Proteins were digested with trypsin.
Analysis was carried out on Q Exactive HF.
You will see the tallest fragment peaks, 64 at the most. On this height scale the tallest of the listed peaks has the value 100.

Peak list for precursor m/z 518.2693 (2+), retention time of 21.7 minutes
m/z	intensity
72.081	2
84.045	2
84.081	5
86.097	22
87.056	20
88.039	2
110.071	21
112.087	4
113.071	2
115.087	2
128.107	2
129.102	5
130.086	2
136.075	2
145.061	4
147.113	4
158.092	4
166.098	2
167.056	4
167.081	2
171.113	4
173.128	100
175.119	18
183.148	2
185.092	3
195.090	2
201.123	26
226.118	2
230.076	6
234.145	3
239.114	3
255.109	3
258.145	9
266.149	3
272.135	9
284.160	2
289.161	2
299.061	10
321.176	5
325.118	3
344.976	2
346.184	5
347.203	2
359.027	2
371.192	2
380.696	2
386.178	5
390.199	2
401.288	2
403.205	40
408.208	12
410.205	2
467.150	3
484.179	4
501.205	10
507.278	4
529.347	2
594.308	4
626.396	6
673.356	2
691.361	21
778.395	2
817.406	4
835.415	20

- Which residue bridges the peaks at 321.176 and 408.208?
  The gap is 87.032, which matches serine (S), residue mass 87.032.

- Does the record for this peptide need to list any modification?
  No, there is none to report.

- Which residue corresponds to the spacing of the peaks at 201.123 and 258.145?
  That is a gap of 57.022, so it matches glycine (G) (residue mass 57.021).

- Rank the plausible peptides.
  SLGSPSVSSSK [near certain]

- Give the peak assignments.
  72.081,immonium V
84.081,immonium K-NH3
86.097,immonium L/I
129.102,y1-H2O+
130.086,y1-NH3+
145.061,int. GS
147.113,y1+
167.081,int. SP-H2O
171.113,int. LG
173.128,a2+
185.092,int. SP
201.123,b2+
234.145,y2+
258.145,b3+
266.149,int. PSV-H2O
284.160,int. PSV
321.176,y3+
346.184,y7++
371.192,int. SPSV
380.696,y8-H2O++
390.199,y4-H2O+
408.208,y4+
507.278,y5+
594.308,y6+
673.356,y7-H2O+
691.361,y7+
778.395,y8+
817.406,y9-H2O+
835.415,y9+

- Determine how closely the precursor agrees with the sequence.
  The calculated m/z equals 518.2695; accordingly, the error equals -0.3 ppm.

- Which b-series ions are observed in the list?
  b2 and b3.

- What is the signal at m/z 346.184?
  Ion: y7++. m/z: 346.184. Corresponds to the last 7 residues (PSVSSSK), charge 2+.